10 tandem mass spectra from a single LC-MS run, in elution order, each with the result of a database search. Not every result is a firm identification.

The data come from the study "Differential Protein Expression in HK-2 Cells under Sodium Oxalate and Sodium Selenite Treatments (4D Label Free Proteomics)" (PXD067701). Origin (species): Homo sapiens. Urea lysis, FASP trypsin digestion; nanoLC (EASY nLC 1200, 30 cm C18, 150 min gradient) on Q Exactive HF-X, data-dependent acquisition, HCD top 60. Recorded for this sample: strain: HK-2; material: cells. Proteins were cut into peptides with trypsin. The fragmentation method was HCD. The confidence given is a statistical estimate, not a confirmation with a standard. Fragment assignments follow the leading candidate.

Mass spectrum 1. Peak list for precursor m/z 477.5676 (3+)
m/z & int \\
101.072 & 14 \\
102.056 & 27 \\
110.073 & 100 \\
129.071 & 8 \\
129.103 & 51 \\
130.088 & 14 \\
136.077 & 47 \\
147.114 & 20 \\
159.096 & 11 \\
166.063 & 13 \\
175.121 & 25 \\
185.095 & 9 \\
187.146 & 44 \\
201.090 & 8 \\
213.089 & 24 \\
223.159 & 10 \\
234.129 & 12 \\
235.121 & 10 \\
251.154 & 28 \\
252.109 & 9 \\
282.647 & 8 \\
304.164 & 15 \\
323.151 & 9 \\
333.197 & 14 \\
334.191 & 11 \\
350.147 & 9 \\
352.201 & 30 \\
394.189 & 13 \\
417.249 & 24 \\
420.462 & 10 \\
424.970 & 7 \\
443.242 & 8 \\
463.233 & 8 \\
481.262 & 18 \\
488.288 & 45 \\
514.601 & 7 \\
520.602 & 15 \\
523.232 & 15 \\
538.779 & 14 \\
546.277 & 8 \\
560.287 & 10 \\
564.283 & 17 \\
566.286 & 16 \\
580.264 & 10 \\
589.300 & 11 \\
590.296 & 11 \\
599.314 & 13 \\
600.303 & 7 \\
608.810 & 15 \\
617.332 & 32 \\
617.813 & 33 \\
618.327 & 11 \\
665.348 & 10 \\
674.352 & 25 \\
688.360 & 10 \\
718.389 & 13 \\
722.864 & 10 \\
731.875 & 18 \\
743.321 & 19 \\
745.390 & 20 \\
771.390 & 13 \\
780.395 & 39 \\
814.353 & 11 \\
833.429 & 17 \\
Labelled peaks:
| m/z | ion |
|---|---|
| 175.121 | y1 +R |
| 304.164 | y2 +E |
| 417.249 | y3 +L |
| 488.288 | y4 +A |
| 617.332 | y5 +E |
| 688.360 | y6 +A |
| 745.390 | y7 +G |
| 590.296 | y11^2 |
| 252.109 | b3 +GGH |
| 323.151 | b4 +A |
| 394.189 | b5 +A |
| 523.232 | b6 +E |
| 743.321 | b8 +YG |
| 814.353 | b9 +A |
| 599.314 | y5-H2O |
| 600.303 | y5-NH3 |
| 102.056 | Imm-E |
| 110.073 | Imm-H |
| 136.077 | Imm-Y |
Rank 1: GGHAAEYGAEALER
Assignment confidence: 99%
Modifications: none
Precursor mass error: +15.6 ppm
Protein: Hemoglobin subunit alpha (HBA, P01966)

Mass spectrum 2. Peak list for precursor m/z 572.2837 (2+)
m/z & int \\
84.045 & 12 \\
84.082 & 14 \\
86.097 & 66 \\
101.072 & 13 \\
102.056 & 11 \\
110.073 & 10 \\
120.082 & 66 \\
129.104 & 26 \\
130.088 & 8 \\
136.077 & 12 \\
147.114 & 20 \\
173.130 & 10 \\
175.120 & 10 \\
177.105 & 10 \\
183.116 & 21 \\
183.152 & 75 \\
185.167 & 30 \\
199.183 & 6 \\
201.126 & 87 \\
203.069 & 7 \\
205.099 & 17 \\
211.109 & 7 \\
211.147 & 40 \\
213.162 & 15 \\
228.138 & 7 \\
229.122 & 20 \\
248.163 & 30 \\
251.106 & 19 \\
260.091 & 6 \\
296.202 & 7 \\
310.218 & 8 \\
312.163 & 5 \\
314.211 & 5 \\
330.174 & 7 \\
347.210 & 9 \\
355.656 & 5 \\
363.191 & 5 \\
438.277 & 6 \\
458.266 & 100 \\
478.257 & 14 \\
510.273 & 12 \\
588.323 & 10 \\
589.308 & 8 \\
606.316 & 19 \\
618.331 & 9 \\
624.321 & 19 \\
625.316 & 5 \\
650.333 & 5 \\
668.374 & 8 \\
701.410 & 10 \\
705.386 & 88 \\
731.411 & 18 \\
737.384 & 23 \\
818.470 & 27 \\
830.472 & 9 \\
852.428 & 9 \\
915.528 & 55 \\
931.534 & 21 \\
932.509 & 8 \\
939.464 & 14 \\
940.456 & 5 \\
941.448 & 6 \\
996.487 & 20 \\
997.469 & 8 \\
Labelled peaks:
| m/z | ion |
|---|---|
| 175.120 | y1 +R |
| 347.210 | y3 +AT |
| 510.273 | y4 +Y |
| 624.321 | y5 +N |
| 737.384 | y6 +L |
| 852.428 | y7 +D |
| 939.464 | y8 +S |
| 996.487 | y9 +G |
| 205.099 | b2 +FG |
| 330.174 | y3-NH3 |
| 606.316 | y5-H2O |
| 177.105 | a2 |
| 260.091 | internal GSD |
| 86.097 | Imm-L/I |
| 120.082 | Imm-F |
| 136.077 | Imm-Y |
Rank 1: FGSDLNYATR
Assignment confidence: 98%
Modifications: none
Precursor mass error: +15.0 ppm
Protein: Eukaryotic translation initiation factor 3 subunit A (EIF3A, Q14152)

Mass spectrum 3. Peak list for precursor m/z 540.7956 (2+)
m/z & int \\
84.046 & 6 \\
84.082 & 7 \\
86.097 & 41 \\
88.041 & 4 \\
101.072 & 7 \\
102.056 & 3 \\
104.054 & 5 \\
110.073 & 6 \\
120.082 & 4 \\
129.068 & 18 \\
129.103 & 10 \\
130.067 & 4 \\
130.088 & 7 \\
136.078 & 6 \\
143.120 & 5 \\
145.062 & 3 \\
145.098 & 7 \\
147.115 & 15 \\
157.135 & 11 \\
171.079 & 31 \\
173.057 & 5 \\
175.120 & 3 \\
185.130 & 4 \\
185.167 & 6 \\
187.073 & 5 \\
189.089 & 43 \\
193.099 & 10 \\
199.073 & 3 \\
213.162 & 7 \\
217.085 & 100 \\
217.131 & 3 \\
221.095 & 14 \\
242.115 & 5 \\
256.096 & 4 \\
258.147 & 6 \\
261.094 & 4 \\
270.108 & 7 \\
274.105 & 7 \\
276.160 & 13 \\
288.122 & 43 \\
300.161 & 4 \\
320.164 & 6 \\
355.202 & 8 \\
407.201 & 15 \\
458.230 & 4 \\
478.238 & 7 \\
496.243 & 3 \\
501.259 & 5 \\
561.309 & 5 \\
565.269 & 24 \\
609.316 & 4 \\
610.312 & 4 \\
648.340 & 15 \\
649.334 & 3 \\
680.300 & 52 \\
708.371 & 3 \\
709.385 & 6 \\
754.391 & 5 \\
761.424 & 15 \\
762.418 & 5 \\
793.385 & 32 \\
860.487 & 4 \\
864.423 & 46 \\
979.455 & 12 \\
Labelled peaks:
| m/z | ion |
|---|---|
| 175.120 | y1 +R |
| 561.309 | y5 |
| 648.340 | y6 +S |
| 761.424 | y7 +L |
| 860.487 | y8 +V |
| 221.095 | b2 +GY |
| 320.164 | b3 +V |
| 193.099 | a2 |
| 84.046 | Imm-E-H2O |
| 86.097 | Imm-L/I |
| 102.056 | Imm-E |
| 136.078 | Imm-Y |
Rank 1: GYVLSSIEGR
Assignment confidence: 70%
Alternatives: none of these (30%)

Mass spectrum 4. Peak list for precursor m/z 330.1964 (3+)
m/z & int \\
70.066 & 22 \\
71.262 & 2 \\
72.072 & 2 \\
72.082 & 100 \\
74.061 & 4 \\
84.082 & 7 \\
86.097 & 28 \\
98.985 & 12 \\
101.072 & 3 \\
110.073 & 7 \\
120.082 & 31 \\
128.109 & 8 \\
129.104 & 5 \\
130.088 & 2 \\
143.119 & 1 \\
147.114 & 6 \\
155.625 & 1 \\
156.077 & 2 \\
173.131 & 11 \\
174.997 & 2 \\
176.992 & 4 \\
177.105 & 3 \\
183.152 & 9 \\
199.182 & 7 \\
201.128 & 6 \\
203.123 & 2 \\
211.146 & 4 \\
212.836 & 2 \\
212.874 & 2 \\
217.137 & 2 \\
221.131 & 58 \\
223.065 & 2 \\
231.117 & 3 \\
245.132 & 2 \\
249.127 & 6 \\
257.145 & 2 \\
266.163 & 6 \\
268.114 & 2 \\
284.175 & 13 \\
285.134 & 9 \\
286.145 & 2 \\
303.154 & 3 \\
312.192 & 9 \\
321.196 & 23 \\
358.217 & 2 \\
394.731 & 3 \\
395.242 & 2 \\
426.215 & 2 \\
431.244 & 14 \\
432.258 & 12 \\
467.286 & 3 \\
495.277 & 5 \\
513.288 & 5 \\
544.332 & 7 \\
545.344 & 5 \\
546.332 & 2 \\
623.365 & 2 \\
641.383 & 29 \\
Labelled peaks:
| m/z | ion |
|---|---|
| 147.114 | y1 +K |
| 74.061 | y1^2 |
| 284.175 | y2 +H |
| 431.244 | y3 +F |
| 544.332 | y4 +I |
| 641.383 | y5 +P |
| 321.196 | y5^2 |
| 394.731 | y6^2 +F |
| 201.128 | b2 +VT |
| 129.104 | y1-H2O |
| 130.088 | y1-NH3 |
| 266.163 | y2-H2O |
| 173.131 | a2 |
| 183.152 | internal PI-CO |
| 211.146 | internal PI |
| 217.137 | internal FP-CO |
| 221.131 | internal TF-CO |
| 231.117 | internal TF-H2O |
| 245.132 | internal FP |
| 249.127 | internal TF |
| 358.217 | internal FPI |
| 495.277 | internal PIFH |
| 70.066 | Imm-P |
| 72.082 | Imm-V |
| 84.082 | Imm-K-NH3 |
| 86.097 | Imm-L/I |
| 110.073 | Imm-H |
| 120.082 | Imm-F |
Rank 1: VTFPIFHK
Assignment confidence: 99%
Modifications: none
Precursor mass error: +13.3 ppm
Protein: Probable glutathione peroxidase 8 (GPX8, Q8TED1)

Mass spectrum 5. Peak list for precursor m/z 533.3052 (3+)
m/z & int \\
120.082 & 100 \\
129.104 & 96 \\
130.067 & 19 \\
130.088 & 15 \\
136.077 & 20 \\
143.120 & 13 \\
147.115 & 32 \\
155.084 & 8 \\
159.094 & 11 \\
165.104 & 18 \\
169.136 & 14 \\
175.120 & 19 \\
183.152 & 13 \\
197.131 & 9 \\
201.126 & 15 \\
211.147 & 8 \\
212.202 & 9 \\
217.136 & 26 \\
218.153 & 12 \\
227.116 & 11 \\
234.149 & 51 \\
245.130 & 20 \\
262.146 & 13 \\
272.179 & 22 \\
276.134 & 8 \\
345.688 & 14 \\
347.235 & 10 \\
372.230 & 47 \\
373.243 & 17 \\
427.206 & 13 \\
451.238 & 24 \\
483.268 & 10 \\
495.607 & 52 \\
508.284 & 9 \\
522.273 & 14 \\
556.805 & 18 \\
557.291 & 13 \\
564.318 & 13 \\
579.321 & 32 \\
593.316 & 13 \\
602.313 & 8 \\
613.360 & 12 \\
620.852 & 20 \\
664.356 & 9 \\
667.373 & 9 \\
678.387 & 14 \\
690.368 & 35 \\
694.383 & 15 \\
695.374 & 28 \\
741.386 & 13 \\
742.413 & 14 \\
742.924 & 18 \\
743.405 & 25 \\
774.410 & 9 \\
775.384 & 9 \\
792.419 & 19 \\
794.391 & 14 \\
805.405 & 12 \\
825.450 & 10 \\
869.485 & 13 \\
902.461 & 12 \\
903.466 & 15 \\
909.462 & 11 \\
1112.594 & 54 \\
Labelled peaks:
| m/z | ion |
|---|---|
| 147.115 | y1 +K |
| 218.153 | y2 +A |
| 372.230 | y4 +PG |
| 742.413 | y7 +ELQ |
| 902.461 | y8 +C(+57.02) |
| 1112.594 | y10 +PL |
| 556.805 | y10^2 |
| 620.852 | y11^2 +K |
| 694.383 | y12^2 +F |
| 495.607 | y13^3 +P |
| 211.147 | b2 +IP |
| 129.104 | y1-H2O |
| 130.088 | y1-NH3 |
| 201.126 | y2-NH3 |
| 183.152 | a2 |
| 743.405 | internal PFKPLC(+57.02) |
| 120.082 | Imm-F |
Rank 1: IPFKPLC(+57.02)ELQPGAK
Assignment confidence: 99%
Modifications: carbamidomethylation on C7
Precursor mass error: +15.0 ppm
Protein: Bifunctional glutamate/proline--tRNA ligase (EPRS1, P07814)

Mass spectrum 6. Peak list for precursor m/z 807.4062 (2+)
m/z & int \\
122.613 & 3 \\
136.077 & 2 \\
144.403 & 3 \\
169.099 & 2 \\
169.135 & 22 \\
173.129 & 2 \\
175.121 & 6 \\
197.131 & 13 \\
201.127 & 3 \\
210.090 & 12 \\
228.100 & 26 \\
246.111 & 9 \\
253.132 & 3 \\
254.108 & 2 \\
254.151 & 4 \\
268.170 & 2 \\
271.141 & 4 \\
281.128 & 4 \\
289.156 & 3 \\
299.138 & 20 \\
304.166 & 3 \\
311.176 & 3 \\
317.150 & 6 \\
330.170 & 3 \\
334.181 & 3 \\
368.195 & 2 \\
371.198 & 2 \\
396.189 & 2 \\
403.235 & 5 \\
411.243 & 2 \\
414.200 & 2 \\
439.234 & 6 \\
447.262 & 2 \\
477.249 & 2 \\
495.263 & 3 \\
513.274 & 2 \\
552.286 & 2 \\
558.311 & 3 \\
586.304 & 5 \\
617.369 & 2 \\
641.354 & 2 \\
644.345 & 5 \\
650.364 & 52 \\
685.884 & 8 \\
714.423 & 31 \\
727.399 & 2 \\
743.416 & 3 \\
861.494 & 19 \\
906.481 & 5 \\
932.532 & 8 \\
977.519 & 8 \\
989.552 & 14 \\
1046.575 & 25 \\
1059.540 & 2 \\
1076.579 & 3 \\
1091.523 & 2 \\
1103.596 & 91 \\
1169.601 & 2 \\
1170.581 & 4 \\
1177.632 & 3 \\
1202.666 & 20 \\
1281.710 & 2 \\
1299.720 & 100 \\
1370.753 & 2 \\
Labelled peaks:
| m/z | ion |
|---|---|
| 175.121 | y1 +R |
| 644.345 | y6 |
| 743.416 | y7 +V |
| 906.481 | y8 +Y |
| 977.519 | y9 +A |
| 1076.579 | y10 +V |
| 1177.632 | y11 +T |
| 246.111 | a3 |
| 136.077 | Imm-Y |
Rank 1: DGTYTVAYVPDVTGR
Assignment confidence: 75%
Alternatives: none of these (25%)

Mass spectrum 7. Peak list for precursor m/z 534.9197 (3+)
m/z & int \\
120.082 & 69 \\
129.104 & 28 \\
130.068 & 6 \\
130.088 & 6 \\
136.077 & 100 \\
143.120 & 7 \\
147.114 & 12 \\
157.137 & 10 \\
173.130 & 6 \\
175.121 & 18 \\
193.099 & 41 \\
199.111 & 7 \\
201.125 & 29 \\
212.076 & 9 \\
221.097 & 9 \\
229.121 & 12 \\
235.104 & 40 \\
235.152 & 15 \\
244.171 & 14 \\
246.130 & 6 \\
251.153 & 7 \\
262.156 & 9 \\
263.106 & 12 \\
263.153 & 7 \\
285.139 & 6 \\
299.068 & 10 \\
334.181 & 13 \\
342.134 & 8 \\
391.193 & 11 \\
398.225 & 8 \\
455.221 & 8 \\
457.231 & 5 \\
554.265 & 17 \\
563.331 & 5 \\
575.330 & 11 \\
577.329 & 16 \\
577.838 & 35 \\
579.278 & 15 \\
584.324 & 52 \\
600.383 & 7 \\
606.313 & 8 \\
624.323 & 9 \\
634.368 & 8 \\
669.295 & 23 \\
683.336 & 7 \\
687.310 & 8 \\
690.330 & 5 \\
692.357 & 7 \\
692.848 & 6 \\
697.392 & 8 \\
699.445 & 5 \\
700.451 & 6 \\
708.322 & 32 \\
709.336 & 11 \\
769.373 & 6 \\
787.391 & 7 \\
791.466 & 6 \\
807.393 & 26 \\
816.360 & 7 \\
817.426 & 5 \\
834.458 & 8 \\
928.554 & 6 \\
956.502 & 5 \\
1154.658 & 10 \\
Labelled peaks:
| m/z | ion |
|---|---|
| 175.121 | y1 +R |
| 262.156 | y2 +S |
| 391.193 | y3 +E |
| 554.265 | y4 +Y |
| 669.295 | y5 +D |
| 816.360 | y6 +F |
| 624.323 | b5 |
| 787.391 | b6 +Y |
| 606.313 | b5-H2O |
| 769.373 | b6-H2O |
| 120.082 | Imm-F |
| 136.077 | Imm-Y |
Rank 1: HPLFEYFDYESR
Assignment confidence: 99%
Modifications: none
Precursor mass error: +13.8 ppm
Protein: Vacuolar protein sorting-associated protein 35 (VPS35, Q96QK1)

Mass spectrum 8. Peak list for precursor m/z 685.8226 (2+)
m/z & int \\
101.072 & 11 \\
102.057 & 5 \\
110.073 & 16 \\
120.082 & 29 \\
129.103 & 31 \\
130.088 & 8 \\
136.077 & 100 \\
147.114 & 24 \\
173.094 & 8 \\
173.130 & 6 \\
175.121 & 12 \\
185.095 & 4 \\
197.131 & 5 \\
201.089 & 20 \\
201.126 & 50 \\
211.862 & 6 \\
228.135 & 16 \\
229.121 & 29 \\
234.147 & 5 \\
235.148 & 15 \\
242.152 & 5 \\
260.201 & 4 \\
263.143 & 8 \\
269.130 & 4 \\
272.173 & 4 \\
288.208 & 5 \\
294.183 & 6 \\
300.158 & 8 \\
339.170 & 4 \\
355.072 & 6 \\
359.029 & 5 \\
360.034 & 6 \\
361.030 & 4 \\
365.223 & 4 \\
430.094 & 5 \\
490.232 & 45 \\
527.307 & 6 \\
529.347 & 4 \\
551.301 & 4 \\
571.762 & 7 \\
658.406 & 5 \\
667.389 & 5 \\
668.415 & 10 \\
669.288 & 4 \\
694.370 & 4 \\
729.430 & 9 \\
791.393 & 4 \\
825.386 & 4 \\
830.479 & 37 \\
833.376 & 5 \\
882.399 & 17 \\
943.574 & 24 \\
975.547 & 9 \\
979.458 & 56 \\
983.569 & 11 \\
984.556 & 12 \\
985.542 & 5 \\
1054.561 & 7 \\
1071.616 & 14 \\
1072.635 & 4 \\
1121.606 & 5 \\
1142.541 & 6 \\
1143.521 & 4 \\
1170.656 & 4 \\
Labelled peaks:
| m/z | ion |
|---|---|
| 147.114 | y1 +K |
| 294.183 | y2 +F |
| 365.223 | y3 +A |
| 551.301 | y4 +W |
| 825.386 | y6 +NC(+57.02) |
| 882.399 | y7 +G |
| 979.458 | y8 +P |
| 490.232 | y8^2 |
| 571.762 | y9^2 +Y |
| 229.121 | b2 +DI |
| 129.103 | y1-H2O |
| 130.088 | y1-NH3 |
| 201.126 | a2 |
| 120.082 | Imm-F |
| 136.077 | Imm-Y |
Rank 1: DIYPGNC(+57.02)WAFK
Assignment confidence: 99%
Modifications: carbamidomethylation on C7
Precursor mass error: +13.2 ppm
Protein: SUN domain-containing protein 1 (SUN1, O94901)

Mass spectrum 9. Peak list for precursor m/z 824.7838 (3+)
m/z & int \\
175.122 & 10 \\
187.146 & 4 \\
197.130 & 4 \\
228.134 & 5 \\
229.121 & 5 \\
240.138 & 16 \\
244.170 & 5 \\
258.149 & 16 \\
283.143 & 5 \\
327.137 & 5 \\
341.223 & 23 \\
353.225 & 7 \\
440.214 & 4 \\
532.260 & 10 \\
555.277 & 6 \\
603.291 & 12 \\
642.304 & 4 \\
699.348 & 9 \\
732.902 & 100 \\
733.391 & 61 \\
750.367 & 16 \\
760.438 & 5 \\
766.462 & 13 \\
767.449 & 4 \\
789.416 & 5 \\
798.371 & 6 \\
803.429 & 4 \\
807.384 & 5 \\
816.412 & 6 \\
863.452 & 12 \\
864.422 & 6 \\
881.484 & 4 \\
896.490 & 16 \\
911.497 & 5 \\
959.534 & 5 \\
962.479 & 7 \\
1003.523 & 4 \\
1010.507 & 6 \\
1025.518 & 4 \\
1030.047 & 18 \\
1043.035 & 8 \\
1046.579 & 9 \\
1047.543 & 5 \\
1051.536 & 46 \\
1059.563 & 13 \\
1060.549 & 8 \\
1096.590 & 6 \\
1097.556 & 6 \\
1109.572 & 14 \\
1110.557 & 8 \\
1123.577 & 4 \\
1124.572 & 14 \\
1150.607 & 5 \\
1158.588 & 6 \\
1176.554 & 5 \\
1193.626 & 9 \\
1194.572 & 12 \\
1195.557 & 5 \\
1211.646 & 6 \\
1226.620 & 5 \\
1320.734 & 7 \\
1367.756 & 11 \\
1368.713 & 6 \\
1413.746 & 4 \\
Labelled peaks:
| m/z | ion |
|---|---|
| 175.122 | y1 +R |
| 532.260 | y5 |
| 603.291 | y6 +A |
| 750.367 | y7 +F |
| 863.452 | y8 +I |
| 1059.563 | y10 +PV |
| 1051.536 | y19^2 |
| 1158.588 | y21^2 +TI |
| 258.149 | b3 +GVT |
| 1413.746 | b13 |
| 1043.035 | y19-NH3^2 |
| 240.138 | b3-H2O |
| 353.225 | b4-H2O |
Rank 1: GVTIPYRPK(+43.01)PSSSPVIFAGGQDR
Assignment confidence: 35%
Alternatives: none of these (65%)

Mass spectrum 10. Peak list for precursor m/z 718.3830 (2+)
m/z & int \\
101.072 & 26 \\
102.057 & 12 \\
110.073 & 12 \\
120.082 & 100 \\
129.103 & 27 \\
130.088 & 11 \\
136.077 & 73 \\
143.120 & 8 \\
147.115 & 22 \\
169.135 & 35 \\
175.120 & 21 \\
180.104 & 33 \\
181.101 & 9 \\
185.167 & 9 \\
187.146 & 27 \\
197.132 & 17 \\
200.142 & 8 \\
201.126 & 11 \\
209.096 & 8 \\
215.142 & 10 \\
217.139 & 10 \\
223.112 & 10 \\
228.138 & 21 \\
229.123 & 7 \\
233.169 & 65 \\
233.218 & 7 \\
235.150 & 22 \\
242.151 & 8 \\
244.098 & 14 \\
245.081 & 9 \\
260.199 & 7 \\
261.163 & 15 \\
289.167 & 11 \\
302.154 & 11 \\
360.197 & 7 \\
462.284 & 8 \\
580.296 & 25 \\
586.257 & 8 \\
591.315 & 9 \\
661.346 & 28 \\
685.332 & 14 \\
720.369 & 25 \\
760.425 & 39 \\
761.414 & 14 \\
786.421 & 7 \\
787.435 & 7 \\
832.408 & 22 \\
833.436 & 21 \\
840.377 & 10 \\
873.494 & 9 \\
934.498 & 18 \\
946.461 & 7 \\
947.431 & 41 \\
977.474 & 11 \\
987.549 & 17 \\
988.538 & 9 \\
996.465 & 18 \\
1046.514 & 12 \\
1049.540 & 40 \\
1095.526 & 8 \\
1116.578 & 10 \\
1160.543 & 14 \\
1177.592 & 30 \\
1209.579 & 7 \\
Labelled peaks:
| m/z | ion |
|---|---|
| 175.120 | y1 +R |
| 289.167 | y2 +N |
| 661.346 | y5 +C(+57.02)VL |
| 760.425 | y6 +V |
| 873.494 | y7 +I |
| 987.549 | y8 +N |
| 1116.578 | y9 +E |
| 302.154 | b3-H2O |
| 102.057 | Imm-E |
| 120.082 | Imm-F |
Rank 1: ATFENIVC(+57.02)VLNR
Assignment confidence: 99%
Modifications: carbamidomethylation on C8
Precursor mass error: +15.7 ppm
Protein: TNF receptor-associated factor 2 (TRAF2, Q12933)